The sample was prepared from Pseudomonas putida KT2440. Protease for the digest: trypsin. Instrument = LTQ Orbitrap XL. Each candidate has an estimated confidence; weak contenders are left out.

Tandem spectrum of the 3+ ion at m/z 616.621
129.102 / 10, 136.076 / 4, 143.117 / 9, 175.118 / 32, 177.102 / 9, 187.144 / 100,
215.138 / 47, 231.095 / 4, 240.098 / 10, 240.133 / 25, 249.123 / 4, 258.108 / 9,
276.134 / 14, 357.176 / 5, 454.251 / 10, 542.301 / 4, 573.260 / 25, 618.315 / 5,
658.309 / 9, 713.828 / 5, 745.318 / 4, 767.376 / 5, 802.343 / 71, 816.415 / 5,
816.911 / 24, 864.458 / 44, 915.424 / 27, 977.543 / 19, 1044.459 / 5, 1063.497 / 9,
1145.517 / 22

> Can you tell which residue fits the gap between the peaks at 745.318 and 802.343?
The residue matching the gap of 57.025 is glycine (G), residue mass 57.021.

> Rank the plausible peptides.
AGFEQGITEIGC(+57.02)MAHAR
Estimated confidence: 0.99
Alternatives: n/a

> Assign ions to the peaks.
y1 175.118, b3 276.134, y4 454.251, y10 2+ 573.260, y12 2+ 658.309, y13-NH3 2+ 713.828, y6 745.318, y7 802.343, y8 915.424, y9 1044.459, y10 1145.517

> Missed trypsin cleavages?
No missed cleavages.

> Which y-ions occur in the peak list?
y1, y4, y6, y7, y8, y9, y10 and y12.